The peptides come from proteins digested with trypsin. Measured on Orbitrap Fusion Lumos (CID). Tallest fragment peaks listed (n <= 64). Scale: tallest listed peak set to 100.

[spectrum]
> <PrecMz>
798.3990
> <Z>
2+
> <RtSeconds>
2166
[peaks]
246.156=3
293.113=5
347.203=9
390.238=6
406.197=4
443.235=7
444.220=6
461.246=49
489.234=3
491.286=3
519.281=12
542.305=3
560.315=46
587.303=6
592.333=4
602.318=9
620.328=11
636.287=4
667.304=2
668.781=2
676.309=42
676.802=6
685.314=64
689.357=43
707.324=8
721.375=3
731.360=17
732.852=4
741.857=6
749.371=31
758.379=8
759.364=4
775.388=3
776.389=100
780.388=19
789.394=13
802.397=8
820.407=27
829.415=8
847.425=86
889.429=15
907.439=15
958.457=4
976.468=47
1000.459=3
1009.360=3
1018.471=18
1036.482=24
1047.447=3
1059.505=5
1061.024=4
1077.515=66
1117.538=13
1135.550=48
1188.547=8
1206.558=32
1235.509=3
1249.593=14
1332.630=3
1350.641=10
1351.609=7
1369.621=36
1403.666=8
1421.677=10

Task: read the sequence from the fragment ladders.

For precursor m/z 798.3990 and charge 2+: neutral mass 1594.783 Da.

Beginning at water plus a proton (19.018), read the y ions from the C-terminus:
y2 246.156: +227.138 = perhaps A + R, or L/I + N, or Q + V (order unknown)
y3 347.203: +101.047 = T
y4 461.246: +114.043 = N
y5 560.315: +99.069 = V
y6 689.357: +129.042 = E
y7 776.389: +87.032 = S
y8 847.425: +71.036 = A
y9 976.468: +129.043 = E
y10 1077.515: +101.047 = T
y11 1206.558: +129.043 = E
y12 1369.621: +163.063 = Y
MH+ - last y ion: 226.17 = tentatively L/I + L/I

From a start of one proton (1.007), the b ions read from the N-terminal end:
b(n) 390.238: +389.231 = a stretch that the mass alone does not identify
b(n) 519.281: +129.043 = E
b(n) 620.328: +101.047 = T
b(n) 749.371: +129.043 = E
b(n) 820.407: +71.036 = A
b(n) 907.439: +87.032 = S
b(n) 1036.482: +129.043 = E
b(n) 1135.550: +99.068 = V
b(n) 1249.593: +114.043 = N
b(n) 1350.641: +101.048 = T
b(n) 1421.677: +71.036 = A
Last b -> MH+ - H2O (whole peptide): 156.10 = R

These singly charged ions give only part of the sequence: [226.17]YETEASEVNTAR.

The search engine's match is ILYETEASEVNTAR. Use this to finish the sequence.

226.17: IL, 226.168 by calculation
Peptide mass: 1594.784 Da (calculated).

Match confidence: 0.99
Peak identities: 776.389 (y7), 847.425 (y8), 1077.515 (y10), 685.314 (y12^2), 461.246 (y4), 1135.550 (b10), 976.468 (y9), 560.315 (y5), 689.357 (y6), 676.309 (y12-H2O^2), 1369.621 (y12), 1206.558 (y11), 749.371 (b6), 820.407 (b7), 1036.482 (b9), 1018.471 (b9-H2O), 731.360 (b6-H2O), 889.429 (b8-H2O), 907.439 (b8), 1249.593 (b11), 789.394 (p-H2O^2), 1117.538 (b10-H2O), 519.281 (b4), 620.328 (b5), 1421.677 (b13), 1350.641 (b12), 602.318 (b5-H2O), 347.203 (y3), 758.379 (y7-H2O), 829.415 (y8-H2O), 802.397 (b7-H2O), 1188.547 (y11-H2O), 1403.666 (b13-H2O), 1351.609 (y12-H2O), 443.235 (y4-H2O), 390.238 (b3), 741.857 (y13^2), 676.802 (y12-NH3^2), 444.220 (y4-NH3), 1059.505 (y10-H2O), 293.113 (internal YE), 958.457 (y9-H2O), 592.333 (a5), 759.364 (y7-NH3), 732.852 (y13-H2O^2), 406.197 (internal LYE), 1332.630 (b12-H2O), 491.286 (a4), 721.375 (a6), 246.156 (y2), 542.305 (y5-H2O)